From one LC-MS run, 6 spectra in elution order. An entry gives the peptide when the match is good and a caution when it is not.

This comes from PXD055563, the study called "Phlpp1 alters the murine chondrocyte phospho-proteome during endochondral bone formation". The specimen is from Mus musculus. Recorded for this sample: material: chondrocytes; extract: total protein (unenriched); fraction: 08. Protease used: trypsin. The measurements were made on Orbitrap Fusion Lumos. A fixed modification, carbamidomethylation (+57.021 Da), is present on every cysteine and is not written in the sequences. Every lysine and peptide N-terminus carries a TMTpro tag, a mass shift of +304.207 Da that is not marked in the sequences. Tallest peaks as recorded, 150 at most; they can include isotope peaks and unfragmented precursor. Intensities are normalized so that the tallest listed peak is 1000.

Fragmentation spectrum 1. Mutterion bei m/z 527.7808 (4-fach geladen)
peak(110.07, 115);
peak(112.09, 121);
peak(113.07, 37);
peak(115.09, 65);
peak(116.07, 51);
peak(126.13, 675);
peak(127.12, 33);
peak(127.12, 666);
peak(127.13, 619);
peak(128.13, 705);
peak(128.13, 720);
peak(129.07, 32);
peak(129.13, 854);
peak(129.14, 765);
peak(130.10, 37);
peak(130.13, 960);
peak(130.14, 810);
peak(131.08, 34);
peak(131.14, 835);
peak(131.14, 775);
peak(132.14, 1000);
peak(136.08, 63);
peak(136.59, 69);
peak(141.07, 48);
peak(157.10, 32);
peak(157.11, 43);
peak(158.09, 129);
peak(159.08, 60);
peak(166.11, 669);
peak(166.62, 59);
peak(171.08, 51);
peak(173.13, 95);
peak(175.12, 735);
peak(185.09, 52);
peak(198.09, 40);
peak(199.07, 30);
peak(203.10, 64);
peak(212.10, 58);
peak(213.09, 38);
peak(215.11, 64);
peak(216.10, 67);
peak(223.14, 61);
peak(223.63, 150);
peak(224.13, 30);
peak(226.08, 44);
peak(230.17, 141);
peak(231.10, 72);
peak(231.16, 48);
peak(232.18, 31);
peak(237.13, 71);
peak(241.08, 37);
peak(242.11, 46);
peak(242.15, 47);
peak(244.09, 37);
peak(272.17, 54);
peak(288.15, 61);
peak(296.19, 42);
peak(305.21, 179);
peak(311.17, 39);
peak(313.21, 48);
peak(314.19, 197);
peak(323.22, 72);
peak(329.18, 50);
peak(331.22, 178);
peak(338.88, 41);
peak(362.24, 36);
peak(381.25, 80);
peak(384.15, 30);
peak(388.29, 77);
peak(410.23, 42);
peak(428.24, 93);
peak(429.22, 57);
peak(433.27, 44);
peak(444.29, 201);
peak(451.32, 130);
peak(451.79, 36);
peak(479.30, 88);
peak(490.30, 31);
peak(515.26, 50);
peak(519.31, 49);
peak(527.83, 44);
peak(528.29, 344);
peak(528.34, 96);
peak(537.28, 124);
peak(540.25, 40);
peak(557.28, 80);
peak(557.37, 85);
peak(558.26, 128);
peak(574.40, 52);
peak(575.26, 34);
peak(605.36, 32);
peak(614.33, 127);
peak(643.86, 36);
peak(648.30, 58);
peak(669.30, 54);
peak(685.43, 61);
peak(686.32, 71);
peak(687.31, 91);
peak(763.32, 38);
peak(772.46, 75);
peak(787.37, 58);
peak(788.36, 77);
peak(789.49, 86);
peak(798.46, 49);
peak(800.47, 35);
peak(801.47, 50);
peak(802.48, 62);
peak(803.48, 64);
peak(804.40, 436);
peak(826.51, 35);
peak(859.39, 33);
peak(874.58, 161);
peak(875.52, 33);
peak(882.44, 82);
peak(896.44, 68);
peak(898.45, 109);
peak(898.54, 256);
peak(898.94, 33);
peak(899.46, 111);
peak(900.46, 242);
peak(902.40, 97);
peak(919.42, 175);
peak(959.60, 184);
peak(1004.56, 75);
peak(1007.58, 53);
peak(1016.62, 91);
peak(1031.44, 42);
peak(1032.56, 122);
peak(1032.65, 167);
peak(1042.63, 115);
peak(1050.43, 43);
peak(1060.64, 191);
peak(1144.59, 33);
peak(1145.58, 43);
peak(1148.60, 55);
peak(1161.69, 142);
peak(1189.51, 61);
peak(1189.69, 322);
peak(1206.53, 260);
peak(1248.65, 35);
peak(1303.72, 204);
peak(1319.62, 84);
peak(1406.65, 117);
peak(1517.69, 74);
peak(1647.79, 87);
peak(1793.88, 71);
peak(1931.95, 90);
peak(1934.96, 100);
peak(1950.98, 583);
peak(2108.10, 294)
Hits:
- RLQSIGTENTEEN(deam)RR | firm, 99%
Chemical formula: C79[13C]7H147N27[15N]2O32; Precursor error: -0.1 ppm; Observed mass: 2107.094 Da; Residues the ladder does not order: T10-E11
Fragment ions: Imm-R-NH3 (112.09), tag reporter (126.13), tag reporter (127.12), tag reporter (127.12), tag reporter (127.13), tag reporter (128.13), tag reporter (128.13), tag reporter (129.13), tag reporter (129.14), tag reporter (130.13), tag reporter (130.14), internal GT-CO (131.08), tag reporter (131.14), tag reporter (131.14), tag reporter (132.14), internal GT-H2O (141.07), y1-H2O (157.11), y1-NH3 (158.09), internal GT (159.08), y2^2 (166.11), y2^2 isotope (166.62), y1 (175.12), internal QS-H2O (198.09), internal TE-CO (203.10), internal TE-H2O (213.09), y3-NH3^2 (215.11), internal QS (216.10), y3^2 (223.63), y3^2 isotope (224.13), internal EN-H2O (226.08), internal TE (231.10), b1^2 (231.16), internal LQ (242.15), internal EN (244.09), y4^2 (288.15), intact tag (305.21), internal LQS-H2O (311.17), y2-H2O (313.21), y2-NH3 (314.19), internal LQS (329.18), y2 (331.22), y3-H2O (428.24), y3-NH3 (429.22), b5^2 (451.79), y4-H2O (557.28), b2-NH3 (557.37), y4-NH3 (558.26), b2 (574.40), y9^2 (575.26), b3-NH3 (685.43), y5-H2O (686.32), y5-NH3 (687.31), b4-NH3 (772.46), y6-H2O (787.37), y6-NH3 (788.36), b4 (789.49), y7-NH3 (902.40), y7 (919.42), b6 (959.60), y8-NH3 (1031.44), a7 (1032.65), b7-H2O (1042.63), b7 (1060.64), a8 (1161.69), y10-NH3 (1189.51), b8 (1189.69), y10 (1206.53), b9 (1303.72), y11 (1319.62), y12 (1406.65), y13-NH3 (1517.69), y14 (1647.79), p (2108.10)

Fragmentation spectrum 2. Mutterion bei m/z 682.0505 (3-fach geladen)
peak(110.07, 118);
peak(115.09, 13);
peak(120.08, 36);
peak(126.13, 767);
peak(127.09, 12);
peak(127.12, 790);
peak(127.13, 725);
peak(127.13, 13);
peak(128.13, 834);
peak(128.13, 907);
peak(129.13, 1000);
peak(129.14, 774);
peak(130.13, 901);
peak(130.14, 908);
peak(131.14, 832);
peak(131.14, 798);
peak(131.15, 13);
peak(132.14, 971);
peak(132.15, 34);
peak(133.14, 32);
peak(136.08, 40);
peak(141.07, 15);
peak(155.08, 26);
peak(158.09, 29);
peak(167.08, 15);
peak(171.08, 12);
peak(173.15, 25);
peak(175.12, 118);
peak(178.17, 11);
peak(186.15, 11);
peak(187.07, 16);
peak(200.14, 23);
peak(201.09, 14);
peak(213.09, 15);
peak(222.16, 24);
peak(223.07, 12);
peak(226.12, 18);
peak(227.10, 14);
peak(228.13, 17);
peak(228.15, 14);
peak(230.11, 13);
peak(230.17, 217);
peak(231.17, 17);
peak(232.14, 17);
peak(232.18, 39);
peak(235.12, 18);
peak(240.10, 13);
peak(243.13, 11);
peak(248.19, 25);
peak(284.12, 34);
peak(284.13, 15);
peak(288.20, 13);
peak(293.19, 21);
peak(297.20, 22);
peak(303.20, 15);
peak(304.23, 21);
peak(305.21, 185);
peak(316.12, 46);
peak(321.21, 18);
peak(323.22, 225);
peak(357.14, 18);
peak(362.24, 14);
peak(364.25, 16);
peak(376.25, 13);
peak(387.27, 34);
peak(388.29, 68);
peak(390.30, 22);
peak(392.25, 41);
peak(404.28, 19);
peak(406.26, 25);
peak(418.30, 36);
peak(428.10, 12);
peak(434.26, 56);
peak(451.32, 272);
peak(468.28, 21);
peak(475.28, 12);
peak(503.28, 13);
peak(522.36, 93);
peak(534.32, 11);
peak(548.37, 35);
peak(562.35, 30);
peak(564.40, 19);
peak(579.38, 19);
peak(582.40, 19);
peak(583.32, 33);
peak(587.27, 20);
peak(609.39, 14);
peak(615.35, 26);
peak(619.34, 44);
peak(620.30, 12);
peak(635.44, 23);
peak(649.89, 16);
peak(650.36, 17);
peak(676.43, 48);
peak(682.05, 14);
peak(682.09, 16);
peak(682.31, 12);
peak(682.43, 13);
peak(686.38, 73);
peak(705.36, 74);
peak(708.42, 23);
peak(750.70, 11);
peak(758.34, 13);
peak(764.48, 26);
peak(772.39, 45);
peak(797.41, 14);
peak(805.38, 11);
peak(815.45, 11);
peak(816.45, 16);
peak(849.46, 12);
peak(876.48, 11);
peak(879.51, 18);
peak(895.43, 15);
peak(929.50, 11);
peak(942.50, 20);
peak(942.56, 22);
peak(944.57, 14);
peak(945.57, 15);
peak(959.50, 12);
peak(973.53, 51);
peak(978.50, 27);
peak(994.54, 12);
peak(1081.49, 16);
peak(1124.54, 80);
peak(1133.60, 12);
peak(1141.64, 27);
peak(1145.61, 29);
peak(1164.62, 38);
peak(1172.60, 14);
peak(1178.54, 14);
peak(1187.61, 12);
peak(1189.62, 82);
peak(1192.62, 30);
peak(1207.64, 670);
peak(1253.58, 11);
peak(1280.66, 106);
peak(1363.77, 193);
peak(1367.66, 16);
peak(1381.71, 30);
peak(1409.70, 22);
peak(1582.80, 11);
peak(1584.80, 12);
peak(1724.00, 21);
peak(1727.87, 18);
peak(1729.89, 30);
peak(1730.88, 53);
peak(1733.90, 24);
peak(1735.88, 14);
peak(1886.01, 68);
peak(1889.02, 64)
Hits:
- KDDT(-h2o)DDEIAK | tentative, 40%
- KDDTD(-h2o)DEIAK | speculative, 15%
- KDD(-h2o)TDDEIAK | speculative, 15%
- KD(-h2o)DTDDEIAK | speculative, 15%
The site of the modification is ambiguous.
Protein: Calnexin (Canx, P35564); Protein's organism: Mus musculus; Observed mass: 2043.130 Da
Fragment ions (first sequence): tag reporter (126.13), tag reporter (127.12), tag reporter (127.13), tag reporter (127.13), tag reporter (128.13), tag reporter (128.13), tag reporter (129.13), tag reporter (129.14), tag reporter (130.13), tag reporter (130.14), tag reporter (131.14), tag reporter (131.14), tag reporter (131.15), tag reporter (132.14), tag reporter (132.15), tag reporter (133.14), intact tag (305.21), y1 (451.32), b3-H2O^2 (475.28), y2 (522.36), b5^2 (583.32), y3 (635.44), p^3 (682.05), b7^2 (705.36), y4 (764.48), b9^2 (797.41), y5 (879.51), y6 (994.54), b6 (1280.66), a7 (1381.71), b7 (1409.70)

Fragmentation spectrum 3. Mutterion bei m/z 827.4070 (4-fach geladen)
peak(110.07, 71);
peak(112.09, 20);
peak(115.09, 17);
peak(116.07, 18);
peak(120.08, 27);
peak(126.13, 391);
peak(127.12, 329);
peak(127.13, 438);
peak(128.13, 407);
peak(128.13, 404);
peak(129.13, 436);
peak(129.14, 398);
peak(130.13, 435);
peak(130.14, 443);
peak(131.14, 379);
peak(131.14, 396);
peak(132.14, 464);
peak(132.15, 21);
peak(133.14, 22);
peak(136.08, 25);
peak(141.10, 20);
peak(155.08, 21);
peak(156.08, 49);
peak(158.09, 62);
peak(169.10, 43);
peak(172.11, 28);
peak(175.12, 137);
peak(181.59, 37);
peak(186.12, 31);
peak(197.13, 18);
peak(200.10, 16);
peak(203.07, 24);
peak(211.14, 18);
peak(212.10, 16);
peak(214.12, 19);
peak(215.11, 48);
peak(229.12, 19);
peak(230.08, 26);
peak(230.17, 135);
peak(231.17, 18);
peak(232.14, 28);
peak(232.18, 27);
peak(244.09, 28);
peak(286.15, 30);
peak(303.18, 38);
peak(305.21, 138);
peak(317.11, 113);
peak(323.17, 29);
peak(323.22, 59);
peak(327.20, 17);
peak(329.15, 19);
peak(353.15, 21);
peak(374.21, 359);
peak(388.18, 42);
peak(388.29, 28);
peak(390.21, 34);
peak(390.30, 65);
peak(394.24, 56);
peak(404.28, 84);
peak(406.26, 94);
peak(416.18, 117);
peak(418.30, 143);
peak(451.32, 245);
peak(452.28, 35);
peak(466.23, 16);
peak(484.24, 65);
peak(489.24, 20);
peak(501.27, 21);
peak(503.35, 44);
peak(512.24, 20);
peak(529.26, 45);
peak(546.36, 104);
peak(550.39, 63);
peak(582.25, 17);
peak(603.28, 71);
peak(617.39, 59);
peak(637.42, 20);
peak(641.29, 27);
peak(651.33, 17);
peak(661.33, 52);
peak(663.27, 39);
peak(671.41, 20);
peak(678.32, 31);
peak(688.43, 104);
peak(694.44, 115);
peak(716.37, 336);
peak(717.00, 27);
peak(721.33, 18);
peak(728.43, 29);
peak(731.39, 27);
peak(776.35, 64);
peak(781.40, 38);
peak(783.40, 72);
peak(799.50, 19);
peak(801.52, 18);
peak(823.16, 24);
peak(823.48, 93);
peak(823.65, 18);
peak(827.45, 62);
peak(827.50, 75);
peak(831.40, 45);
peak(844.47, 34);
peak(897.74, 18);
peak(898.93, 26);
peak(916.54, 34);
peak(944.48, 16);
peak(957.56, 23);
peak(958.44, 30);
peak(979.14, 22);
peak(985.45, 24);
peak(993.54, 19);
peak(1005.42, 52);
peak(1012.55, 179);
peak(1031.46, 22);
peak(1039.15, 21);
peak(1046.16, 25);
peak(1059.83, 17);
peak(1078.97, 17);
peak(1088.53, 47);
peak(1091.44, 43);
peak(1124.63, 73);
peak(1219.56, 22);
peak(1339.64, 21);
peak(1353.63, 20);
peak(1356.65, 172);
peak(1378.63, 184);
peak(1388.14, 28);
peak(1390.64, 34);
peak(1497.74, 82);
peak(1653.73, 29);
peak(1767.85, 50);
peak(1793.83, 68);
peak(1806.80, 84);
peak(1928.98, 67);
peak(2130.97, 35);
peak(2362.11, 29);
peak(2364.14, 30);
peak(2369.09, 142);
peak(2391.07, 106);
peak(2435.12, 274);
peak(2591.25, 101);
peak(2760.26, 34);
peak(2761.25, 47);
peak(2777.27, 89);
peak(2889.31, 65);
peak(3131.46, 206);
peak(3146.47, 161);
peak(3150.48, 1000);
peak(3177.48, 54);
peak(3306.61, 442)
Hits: unassigned
Observed mass: 3305.599 Da

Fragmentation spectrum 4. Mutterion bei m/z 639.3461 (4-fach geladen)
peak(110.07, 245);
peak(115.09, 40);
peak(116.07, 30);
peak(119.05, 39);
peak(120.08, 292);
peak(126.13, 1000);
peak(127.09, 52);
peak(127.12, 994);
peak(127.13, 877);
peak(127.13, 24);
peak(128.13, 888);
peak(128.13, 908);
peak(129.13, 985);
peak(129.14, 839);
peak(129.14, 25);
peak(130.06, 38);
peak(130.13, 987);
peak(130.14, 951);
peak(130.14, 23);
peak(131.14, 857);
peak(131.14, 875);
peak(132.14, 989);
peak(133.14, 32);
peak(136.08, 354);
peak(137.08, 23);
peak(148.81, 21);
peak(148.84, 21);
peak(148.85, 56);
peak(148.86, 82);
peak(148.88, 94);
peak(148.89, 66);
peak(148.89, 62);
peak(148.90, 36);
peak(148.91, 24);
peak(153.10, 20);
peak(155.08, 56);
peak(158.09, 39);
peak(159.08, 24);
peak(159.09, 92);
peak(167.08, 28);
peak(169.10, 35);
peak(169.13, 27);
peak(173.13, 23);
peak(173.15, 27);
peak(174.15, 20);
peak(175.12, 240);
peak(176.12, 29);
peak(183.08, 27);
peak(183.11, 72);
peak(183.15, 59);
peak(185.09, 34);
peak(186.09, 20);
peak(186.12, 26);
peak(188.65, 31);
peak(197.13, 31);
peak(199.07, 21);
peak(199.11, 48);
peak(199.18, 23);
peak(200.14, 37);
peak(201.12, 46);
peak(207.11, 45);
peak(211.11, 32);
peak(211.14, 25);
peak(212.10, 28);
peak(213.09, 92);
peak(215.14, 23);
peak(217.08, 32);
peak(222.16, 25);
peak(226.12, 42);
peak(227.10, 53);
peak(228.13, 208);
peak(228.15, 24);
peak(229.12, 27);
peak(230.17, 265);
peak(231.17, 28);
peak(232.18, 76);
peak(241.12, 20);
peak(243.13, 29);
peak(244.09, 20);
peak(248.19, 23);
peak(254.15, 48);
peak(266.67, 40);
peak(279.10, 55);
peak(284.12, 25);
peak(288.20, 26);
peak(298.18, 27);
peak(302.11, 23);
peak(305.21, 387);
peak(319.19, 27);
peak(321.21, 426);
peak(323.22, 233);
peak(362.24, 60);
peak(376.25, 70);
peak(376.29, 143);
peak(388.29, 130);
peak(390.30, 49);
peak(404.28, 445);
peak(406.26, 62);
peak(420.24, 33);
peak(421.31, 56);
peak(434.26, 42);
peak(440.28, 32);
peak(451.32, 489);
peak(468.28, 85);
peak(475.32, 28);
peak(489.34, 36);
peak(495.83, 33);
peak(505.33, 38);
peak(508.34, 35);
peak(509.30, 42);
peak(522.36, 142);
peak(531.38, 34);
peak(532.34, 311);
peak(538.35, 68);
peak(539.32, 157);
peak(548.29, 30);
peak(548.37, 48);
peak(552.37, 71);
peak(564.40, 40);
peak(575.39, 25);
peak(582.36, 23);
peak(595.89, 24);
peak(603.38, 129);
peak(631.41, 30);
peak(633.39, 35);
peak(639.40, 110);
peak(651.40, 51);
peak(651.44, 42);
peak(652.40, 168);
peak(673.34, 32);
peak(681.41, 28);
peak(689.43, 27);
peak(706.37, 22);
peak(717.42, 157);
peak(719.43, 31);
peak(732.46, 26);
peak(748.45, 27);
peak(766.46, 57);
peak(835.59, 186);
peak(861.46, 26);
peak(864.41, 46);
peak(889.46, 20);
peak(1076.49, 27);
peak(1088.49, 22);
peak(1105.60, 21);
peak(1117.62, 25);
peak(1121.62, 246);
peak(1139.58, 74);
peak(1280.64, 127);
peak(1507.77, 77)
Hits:
- VQANLDTPDINIEGPEAK with a sodium ion in place of a proton (+21.982 Da); the site is not settled | good, 90%
Protein: AHNAK nucleoprotein (Ahnak, E9Q616); Protein's organism: Mus musculus; Observed mass: 2553.355 Da
Fragment ions: tag reporter (126.13), tag reporter (127.12), tag reporter (127.13), tag reporter (127.13), tag reporter (128.13), tag reporter (128.13), tag reporter (129.13), tag reporter (129.14), tag reporter (129.14), tag reporter (130.13), tag reporter (130.14), tag reporter (130.14), tag reporter (131.14), tag reporter (131.14), tag reporter (132.14), tag reporter (133.14), internal EGP (284.12), intact tag (305.21), a1 (376.29), b1 (404.28), y1 (451.32), y2-NH3 (505.33), y2 (522.36), b2 (532.34), a3 (575.39), b3 (603.38), y3-H2O (633.39), y3 (651.40), a4 (689.43), y10^2 (706.37), b4 (717.42), y4 (748.45), b9 (1280.64), b11 (1507.77)

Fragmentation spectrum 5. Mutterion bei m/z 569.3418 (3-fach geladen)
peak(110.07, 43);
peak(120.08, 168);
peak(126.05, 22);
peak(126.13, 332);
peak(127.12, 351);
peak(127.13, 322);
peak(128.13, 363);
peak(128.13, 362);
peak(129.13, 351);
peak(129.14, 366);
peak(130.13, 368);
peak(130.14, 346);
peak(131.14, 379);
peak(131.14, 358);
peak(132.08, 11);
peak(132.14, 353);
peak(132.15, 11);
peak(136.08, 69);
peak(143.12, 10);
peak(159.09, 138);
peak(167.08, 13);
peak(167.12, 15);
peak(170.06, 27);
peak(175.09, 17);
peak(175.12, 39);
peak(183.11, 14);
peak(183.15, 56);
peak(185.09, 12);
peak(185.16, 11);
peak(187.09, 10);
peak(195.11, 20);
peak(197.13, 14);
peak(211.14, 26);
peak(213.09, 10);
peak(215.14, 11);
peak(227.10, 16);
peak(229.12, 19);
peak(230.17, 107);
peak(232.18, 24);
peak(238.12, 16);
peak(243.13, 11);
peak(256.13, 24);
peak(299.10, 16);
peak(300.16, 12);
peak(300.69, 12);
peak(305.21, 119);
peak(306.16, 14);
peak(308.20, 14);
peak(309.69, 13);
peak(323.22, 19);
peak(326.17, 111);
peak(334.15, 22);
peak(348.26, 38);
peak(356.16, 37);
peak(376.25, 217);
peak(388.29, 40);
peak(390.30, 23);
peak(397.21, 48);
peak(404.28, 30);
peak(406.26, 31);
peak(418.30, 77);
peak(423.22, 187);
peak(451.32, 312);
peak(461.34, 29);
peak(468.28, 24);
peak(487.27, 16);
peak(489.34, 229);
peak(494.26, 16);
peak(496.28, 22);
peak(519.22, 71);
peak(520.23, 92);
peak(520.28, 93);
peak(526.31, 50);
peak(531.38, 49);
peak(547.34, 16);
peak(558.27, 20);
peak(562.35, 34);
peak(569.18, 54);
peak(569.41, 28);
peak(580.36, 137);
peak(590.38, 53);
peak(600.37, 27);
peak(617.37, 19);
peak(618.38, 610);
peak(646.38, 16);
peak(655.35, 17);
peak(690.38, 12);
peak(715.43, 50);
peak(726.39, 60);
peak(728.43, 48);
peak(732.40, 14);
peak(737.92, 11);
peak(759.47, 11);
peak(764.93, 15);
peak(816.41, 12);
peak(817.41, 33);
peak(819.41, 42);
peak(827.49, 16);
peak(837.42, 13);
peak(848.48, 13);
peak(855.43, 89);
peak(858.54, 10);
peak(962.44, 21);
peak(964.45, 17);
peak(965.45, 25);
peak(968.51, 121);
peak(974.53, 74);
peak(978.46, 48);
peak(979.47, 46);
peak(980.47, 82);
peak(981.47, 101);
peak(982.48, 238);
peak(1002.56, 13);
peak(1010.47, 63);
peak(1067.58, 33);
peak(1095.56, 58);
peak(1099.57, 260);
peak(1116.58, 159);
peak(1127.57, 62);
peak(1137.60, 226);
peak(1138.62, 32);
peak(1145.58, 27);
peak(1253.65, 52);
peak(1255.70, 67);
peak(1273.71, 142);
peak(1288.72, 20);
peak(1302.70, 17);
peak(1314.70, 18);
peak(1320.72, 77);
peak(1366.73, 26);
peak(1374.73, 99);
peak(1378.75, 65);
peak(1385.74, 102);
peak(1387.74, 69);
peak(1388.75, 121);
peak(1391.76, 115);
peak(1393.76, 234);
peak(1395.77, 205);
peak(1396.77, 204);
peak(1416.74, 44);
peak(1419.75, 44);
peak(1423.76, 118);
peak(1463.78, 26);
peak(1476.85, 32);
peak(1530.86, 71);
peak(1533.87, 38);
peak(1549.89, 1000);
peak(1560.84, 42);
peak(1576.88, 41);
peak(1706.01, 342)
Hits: no confident match
Observed mass: 1705.004 Da

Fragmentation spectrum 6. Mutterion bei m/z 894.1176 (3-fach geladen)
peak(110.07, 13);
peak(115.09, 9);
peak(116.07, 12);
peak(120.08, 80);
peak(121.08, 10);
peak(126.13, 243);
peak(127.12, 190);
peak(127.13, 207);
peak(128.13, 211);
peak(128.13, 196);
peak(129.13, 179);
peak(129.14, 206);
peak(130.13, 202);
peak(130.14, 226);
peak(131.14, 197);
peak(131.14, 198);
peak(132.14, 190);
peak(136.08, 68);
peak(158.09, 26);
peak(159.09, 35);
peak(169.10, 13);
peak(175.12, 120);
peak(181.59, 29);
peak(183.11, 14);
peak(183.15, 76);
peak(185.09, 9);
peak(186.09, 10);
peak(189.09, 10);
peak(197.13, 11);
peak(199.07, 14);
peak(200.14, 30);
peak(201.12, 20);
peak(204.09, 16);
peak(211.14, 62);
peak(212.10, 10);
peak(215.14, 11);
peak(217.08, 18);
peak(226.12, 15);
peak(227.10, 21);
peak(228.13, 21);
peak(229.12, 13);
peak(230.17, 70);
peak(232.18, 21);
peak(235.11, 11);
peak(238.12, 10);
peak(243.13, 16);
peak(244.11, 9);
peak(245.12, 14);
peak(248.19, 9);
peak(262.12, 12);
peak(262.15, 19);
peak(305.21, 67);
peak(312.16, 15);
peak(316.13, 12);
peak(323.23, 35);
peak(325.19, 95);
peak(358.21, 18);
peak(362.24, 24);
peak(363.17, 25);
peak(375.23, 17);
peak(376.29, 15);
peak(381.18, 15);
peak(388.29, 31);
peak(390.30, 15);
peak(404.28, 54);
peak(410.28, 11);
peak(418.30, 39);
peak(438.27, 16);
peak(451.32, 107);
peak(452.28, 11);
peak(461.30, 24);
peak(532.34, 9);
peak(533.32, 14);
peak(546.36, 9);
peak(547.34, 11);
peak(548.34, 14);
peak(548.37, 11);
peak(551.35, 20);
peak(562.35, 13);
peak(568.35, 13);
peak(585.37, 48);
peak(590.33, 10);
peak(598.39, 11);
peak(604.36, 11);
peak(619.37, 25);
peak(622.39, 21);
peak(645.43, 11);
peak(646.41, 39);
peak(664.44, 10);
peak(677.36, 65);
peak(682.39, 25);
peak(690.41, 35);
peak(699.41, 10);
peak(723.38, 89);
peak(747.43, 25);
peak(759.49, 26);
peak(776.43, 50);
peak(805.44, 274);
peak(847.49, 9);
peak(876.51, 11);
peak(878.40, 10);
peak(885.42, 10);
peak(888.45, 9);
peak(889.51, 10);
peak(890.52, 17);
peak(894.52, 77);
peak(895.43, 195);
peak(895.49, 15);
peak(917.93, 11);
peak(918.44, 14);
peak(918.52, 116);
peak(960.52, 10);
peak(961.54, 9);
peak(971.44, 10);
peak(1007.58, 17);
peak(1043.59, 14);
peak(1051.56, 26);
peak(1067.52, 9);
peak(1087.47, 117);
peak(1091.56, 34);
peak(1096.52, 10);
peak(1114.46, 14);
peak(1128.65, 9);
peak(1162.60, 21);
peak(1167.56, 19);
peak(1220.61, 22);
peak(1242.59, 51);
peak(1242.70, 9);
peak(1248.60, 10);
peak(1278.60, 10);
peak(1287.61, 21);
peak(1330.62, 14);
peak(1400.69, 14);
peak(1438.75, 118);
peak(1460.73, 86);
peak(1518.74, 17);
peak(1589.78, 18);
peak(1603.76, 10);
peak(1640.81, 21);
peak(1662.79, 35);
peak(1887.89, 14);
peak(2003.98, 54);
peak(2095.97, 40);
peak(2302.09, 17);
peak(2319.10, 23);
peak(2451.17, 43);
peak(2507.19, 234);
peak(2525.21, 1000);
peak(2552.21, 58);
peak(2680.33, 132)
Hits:
- GWEVLESDLYAMNFNPIISR and a sodium ion in place of a proton (+21.982 Da), position not fixed by the fragments | good, 90%
Protein: NAD(P)H dehydrogenase [quinone] 1 (Nqo1, Q64669); Protein's organism: Mus musculus; Observed mass: 2679.331 Da
Fragment ions: Imm-F (120.08), Imm-F isotope (121.08), tag reporter (126.13), tag reporter (127.12), tag reporter (127.13), tag reporter (128.13), tag reporter (128.13), tag reporter (129.13), tag reporter (129.14), tag reporter (130.13), tag reporter (130.14), tag reporter (131.14), tag reporter (131.14), tag reporter (132.14), Imm-Y (136.08), y1-NH3 (158.09), Imm-W (159.09), y1 (175.12), y2-NH3 (245.12), y2 (262.15), intact tag (305.21), internal NPI (325.19), y3-NH3 (358.21), b1 (362.24), y3 (375.23), internal NPII (438.27), y5-NH3 (568.35), y5 (585.37), b3 (677.36), y6-NH3 (682.39), y6 (699.41), b4 (776.43), p-NH3^3 (888.45), b5 (889.51), y8 (960.52), y9 (1091.56), y10 (1162.60), b8 (1242.59), y12 (1438.75), b10 (1518.74), b11 (1589.78), y14 (1662.79), y16-NH3 (1887.89), y17 (2003.98), b15 (2095.97), y19-NH3 (2302.09), y19 (2319.10), p (2680.33)